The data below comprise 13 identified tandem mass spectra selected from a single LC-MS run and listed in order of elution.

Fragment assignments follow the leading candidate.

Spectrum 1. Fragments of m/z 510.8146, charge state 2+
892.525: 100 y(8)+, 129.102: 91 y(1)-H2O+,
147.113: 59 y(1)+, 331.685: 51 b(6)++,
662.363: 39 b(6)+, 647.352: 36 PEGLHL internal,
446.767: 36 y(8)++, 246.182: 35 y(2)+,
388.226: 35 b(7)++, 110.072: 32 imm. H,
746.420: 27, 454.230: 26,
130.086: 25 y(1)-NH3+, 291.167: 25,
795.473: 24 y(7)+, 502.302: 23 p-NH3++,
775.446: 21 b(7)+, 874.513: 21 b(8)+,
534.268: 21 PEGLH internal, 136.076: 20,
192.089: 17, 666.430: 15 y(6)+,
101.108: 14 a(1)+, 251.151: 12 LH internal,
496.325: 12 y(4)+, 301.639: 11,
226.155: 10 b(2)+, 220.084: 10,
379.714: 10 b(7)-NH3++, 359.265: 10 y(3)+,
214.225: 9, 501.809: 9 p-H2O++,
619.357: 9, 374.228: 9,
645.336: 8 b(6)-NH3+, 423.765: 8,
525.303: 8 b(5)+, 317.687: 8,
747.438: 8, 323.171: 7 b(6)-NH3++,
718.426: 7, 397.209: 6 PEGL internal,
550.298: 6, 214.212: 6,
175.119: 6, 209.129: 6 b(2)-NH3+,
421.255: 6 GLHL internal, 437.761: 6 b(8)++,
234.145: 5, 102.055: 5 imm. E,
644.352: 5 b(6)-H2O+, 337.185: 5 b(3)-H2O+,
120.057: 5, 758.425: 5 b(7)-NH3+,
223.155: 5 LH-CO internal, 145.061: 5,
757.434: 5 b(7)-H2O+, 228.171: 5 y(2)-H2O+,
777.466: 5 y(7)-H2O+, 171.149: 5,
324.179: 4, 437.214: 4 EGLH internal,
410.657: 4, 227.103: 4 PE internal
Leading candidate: KPEGLHLVK
Certainty: 0.99
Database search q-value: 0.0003
Precursor neutral mass: 1019.615 Da

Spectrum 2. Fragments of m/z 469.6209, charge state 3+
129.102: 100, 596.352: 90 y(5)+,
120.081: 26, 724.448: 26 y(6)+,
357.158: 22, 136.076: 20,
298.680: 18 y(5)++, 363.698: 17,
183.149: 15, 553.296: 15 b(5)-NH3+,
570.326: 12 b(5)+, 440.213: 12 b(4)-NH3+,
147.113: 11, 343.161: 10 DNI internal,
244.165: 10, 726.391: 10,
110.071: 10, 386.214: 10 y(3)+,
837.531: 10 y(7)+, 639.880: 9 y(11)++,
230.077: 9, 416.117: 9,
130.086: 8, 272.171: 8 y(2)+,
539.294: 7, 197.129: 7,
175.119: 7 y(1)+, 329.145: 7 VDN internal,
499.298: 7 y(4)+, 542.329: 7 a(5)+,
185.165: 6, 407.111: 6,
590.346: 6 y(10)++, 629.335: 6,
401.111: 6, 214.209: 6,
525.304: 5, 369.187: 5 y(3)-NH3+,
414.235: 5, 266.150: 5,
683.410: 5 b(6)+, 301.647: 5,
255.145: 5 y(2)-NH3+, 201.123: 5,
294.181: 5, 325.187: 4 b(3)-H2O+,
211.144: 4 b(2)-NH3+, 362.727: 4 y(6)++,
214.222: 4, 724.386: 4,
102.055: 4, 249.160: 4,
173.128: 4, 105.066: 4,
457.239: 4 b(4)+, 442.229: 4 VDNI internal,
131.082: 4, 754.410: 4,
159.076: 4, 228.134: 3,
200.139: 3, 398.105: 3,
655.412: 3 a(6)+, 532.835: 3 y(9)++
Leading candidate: KVDNIIKPINPR
Certainty: 0.99
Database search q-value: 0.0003
Precursor neutral mass: 1405.841 Da

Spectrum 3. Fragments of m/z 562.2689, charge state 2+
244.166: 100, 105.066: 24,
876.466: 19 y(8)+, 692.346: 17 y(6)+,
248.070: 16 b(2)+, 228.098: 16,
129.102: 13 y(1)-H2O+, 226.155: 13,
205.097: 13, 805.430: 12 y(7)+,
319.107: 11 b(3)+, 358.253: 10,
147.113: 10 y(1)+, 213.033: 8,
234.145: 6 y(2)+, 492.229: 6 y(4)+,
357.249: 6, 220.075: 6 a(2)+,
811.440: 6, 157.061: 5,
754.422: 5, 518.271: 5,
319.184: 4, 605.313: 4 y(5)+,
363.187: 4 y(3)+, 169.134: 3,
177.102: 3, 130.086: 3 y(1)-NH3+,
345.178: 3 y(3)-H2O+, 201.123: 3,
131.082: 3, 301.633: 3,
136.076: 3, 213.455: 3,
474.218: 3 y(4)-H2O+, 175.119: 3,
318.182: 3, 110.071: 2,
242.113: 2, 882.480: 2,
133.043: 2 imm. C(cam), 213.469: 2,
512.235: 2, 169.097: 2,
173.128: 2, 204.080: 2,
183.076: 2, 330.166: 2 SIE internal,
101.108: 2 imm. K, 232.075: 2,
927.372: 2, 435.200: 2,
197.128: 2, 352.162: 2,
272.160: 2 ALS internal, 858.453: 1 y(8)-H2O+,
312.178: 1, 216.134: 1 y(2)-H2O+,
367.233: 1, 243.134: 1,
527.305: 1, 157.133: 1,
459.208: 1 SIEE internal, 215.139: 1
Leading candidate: SC(cam)ALSIEESK
Certainty: 0.99
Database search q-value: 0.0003
Taxon: Xenopus laevis
Precursor neutral mass: 1122.523 Da

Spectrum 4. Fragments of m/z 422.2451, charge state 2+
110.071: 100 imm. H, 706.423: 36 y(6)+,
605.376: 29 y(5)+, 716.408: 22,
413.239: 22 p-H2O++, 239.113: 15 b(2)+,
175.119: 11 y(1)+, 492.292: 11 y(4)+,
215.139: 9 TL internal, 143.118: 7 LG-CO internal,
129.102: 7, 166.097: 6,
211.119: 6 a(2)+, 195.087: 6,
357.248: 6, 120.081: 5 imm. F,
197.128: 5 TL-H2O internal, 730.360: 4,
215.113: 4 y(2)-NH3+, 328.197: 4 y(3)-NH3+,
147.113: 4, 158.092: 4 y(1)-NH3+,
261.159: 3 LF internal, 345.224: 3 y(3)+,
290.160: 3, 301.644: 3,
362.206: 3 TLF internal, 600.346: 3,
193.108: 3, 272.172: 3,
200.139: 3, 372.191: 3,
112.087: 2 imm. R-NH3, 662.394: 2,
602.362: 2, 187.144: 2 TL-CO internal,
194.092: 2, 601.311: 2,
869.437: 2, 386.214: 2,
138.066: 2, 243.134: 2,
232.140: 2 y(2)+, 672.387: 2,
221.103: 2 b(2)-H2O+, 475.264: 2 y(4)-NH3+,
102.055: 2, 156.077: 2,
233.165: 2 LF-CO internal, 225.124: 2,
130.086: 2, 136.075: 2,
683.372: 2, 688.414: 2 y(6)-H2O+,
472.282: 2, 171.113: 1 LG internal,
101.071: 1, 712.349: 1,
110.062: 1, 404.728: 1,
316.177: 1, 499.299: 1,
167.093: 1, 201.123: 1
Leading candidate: HTLFLGR
Certainty: 0.99
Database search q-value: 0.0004
Precursor neutral mass: 842.476 Da

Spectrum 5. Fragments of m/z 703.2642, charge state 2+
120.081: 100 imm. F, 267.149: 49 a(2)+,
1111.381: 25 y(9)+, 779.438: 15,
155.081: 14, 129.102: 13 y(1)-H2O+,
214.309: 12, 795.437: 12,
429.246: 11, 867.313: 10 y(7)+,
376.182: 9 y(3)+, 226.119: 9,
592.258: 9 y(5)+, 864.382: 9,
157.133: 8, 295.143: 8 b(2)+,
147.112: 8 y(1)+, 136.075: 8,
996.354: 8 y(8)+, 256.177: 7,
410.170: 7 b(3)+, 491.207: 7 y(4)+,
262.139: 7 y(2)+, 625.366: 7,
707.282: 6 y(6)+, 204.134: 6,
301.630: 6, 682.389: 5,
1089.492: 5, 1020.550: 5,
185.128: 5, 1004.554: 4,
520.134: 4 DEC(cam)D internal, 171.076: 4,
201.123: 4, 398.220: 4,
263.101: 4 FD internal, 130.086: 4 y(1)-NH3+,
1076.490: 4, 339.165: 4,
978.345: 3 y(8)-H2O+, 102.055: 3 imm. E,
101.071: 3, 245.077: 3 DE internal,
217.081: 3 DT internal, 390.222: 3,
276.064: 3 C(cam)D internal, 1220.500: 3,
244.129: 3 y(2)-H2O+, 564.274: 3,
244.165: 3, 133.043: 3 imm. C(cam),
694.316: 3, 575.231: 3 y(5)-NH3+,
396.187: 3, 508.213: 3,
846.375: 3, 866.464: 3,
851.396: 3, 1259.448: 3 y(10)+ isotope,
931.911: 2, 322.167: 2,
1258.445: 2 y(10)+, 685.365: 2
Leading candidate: FFDEC(cam)DTDNDK
Certainty: 0.99
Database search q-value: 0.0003
Taxon: Xenopus laevis
Precursor neutral mass: 1404.514 Da

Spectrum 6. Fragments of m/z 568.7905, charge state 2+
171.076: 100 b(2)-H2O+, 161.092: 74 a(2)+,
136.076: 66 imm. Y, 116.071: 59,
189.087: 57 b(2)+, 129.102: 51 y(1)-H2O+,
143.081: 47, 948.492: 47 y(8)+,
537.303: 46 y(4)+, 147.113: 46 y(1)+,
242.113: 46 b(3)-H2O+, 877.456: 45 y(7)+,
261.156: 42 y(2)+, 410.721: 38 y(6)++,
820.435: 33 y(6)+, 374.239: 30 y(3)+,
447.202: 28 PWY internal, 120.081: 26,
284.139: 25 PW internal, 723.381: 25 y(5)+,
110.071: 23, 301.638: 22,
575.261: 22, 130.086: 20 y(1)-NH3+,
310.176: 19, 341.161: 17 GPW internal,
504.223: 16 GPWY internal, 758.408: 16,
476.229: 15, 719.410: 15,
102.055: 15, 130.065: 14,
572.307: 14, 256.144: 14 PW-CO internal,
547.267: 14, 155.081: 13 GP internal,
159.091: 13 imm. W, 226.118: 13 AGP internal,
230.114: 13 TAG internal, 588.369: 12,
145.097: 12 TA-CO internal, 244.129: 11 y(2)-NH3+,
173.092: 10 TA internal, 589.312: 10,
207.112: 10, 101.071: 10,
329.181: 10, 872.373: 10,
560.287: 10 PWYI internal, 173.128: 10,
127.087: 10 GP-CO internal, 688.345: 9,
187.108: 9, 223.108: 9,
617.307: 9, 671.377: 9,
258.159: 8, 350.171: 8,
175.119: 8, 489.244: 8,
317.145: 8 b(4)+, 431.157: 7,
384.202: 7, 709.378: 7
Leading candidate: STAGPWYINK
Certainty: 0.99
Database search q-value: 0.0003
Precursor neutral mass: 1135.566 Da

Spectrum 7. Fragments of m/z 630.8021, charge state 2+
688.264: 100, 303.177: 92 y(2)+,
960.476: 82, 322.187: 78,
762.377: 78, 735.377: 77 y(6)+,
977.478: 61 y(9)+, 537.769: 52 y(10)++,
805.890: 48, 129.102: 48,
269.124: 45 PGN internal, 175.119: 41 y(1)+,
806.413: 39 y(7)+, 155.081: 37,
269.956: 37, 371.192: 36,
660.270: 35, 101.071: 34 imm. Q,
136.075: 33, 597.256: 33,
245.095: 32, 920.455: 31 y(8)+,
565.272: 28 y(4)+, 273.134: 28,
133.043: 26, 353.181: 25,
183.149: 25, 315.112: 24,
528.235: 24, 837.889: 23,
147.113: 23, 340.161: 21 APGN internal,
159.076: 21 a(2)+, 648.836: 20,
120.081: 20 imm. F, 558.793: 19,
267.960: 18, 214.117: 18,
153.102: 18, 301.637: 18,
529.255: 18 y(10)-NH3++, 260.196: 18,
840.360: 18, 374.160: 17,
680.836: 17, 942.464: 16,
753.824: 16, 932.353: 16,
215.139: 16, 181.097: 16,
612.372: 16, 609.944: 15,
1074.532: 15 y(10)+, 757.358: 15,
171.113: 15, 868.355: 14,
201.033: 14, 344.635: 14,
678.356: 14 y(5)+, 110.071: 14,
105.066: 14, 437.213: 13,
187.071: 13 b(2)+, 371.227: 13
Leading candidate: DAPGNAGLFDQR
Certainty: 0.99
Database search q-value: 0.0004
Precursor neutral mass: 1259.590 Da
Likely also present: RGC(cam)PGC(cam)PM(ox)PTPLDDFR, 3+, precursor 631.28. Ions: 322.187 y(2)+; 374.160 b(3)+; 437.213 y(3)+; 528.235 b(5)+; 688.264 b(6)+; 762.377 y(6)+; 932.353 b(8)+; 960.476 y(8)+

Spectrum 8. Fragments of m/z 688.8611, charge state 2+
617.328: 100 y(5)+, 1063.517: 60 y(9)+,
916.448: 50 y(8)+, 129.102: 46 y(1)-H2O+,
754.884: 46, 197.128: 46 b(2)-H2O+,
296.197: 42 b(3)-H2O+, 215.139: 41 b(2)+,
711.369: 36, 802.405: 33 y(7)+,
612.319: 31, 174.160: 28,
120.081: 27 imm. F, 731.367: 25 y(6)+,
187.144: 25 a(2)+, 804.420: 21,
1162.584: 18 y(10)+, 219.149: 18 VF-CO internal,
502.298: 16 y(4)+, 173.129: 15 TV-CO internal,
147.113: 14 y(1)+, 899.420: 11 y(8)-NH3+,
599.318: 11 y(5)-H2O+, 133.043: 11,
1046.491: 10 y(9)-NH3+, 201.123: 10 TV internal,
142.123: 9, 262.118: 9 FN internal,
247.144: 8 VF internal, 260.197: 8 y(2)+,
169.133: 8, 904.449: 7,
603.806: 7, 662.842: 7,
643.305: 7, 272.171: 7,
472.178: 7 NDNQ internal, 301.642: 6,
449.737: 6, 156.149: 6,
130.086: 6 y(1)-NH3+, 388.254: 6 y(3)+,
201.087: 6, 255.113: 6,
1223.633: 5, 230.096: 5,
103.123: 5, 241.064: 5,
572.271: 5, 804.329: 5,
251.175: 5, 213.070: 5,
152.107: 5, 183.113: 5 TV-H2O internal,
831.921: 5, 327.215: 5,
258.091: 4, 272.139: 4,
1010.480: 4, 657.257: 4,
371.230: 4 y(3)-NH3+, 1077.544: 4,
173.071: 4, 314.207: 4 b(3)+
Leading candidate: LTVFNANDNQIK
Certainty: 0.99
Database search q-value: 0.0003
Taxon: Xenopus laevis
Precursor neutral mass: 1375.708 Da

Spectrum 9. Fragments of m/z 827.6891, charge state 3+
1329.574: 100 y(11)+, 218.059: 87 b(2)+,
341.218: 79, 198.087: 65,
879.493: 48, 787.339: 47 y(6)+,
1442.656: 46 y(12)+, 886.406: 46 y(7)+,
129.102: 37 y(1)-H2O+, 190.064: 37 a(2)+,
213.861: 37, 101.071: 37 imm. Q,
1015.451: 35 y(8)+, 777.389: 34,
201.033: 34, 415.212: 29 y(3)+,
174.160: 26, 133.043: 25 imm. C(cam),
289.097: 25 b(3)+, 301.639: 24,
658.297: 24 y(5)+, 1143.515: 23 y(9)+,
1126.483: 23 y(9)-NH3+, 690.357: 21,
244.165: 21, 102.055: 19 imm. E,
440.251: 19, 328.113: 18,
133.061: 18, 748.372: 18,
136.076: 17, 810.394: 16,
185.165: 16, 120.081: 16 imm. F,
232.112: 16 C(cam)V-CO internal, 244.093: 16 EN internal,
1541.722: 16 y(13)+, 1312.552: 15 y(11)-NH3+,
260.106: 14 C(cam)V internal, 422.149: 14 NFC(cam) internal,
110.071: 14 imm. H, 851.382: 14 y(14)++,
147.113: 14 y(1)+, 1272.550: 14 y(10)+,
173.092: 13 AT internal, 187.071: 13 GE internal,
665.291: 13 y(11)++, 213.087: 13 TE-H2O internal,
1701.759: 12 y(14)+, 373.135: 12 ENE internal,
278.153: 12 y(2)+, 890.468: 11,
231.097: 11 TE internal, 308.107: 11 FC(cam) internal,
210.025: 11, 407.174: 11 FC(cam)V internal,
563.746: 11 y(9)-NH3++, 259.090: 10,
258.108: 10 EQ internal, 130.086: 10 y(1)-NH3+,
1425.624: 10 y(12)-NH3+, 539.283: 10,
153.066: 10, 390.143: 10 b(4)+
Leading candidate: GC(cam)ATENFC(cam)VIGEQEVENEHMK
Certainty: 0.99
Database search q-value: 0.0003
Taxon: Xenopus laevis
Precursor neutral mass: 2480.045 Da

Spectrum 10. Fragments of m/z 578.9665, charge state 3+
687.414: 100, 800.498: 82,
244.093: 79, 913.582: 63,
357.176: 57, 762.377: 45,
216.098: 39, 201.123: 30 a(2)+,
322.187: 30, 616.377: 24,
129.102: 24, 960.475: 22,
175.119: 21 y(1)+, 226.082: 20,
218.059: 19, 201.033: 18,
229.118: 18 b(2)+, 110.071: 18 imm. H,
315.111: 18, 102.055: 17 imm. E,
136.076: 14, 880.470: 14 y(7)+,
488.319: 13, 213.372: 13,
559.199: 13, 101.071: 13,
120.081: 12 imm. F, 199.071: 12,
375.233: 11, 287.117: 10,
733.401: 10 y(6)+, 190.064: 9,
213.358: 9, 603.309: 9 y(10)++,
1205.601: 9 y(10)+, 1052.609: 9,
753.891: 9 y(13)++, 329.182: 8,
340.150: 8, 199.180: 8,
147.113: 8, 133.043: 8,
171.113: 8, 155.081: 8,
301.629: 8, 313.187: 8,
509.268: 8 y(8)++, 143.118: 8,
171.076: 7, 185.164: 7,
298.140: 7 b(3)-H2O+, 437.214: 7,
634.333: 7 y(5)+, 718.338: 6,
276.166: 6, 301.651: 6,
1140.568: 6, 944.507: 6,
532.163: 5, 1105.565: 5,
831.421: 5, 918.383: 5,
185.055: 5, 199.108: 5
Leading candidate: VESTITSHFVNTMIR
Certainty: 0.99
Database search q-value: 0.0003
Precursor neutral mass: 1733.878 Da
Likely also present: GC(cam)PGC(cam)PM(ox)PTPLDDFR, 3+, precursor 579.25. Ions: 218.059 b(2)+; 315.111 b(3)+; 322.187 y(2)+; 437.214 y(3)+; 532.163 b(5)+; 762.377 y(6)+; 960.475 y(8)+

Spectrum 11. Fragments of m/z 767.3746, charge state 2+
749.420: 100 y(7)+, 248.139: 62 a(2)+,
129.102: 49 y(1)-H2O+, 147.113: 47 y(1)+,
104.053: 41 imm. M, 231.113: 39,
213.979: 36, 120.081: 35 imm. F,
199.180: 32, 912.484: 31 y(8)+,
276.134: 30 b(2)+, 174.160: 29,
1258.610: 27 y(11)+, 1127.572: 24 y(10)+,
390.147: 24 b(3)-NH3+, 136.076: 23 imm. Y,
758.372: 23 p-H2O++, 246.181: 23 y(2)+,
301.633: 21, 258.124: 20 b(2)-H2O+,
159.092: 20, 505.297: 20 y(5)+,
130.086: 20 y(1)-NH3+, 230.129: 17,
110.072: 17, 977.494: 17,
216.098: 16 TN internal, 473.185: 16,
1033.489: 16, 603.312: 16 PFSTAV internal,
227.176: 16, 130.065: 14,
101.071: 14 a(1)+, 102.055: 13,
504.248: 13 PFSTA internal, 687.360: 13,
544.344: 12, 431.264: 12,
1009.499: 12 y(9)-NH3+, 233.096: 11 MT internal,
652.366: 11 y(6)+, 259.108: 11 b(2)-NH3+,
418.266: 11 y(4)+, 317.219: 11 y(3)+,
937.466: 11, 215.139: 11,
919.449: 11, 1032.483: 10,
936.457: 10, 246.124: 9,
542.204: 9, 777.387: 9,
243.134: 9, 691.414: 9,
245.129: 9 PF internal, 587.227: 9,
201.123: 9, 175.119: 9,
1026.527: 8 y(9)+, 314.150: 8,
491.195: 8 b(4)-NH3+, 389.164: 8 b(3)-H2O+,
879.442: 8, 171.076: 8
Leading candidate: QFMTNYPFSTAVK
Certainty: 0.99
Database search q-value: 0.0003
Taxon: Xenopus laevis
Precursor neutral mass: 1532.735 Da

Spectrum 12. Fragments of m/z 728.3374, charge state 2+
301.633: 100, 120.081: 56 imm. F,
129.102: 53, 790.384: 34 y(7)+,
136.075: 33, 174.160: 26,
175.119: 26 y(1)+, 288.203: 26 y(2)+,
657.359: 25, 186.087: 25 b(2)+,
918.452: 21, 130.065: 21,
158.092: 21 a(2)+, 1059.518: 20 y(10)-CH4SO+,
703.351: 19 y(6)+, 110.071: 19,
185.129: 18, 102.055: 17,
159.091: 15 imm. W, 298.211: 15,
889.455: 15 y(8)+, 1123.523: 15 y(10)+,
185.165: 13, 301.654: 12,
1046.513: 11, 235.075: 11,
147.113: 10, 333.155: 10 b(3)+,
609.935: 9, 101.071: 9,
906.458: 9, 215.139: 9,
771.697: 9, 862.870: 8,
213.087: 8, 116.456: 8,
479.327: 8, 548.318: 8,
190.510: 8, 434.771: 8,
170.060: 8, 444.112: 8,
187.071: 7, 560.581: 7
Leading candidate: NAFSM(ox)VSGWGDLR
Certainty: 0.99
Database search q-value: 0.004
Taxon: Xenopus laevis
Precursor neutral mass: 1454.660 Da

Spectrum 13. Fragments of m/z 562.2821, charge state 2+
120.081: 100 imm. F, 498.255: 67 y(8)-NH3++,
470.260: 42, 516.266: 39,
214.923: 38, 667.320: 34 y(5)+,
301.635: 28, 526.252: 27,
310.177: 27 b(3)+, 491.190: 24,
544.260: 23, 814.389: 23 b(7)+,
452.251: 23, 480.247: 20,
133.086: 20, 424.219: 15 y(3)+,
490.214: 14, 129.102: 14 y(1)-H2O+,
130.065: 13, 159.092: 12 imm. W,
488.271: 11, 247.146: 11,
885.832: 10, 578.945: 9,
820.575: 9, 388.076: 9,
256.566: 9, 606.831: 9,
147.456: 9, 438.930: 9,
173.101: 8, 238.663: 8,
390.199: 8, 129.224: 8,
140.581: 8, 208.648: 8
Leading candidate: (pyro)-QVVFGWNYK
Certainty: 0.95
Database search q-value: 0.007
Taxon: Xenopus laevis
Precursor neutral mass: 1122.550 Da

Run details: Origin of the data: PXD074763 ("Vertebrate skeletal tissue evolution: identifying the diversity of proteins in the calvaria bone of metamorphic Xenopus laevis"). The sample was taken from Xenopus laevis. Recorded for this sample: material: calvaria bone (frontoparietal); time: stage NF60 (metamorphic tadpole). Proteins were digested with trypsin. The fragmentation method was HCD, and the measurements were made on Q Exactive HF-X.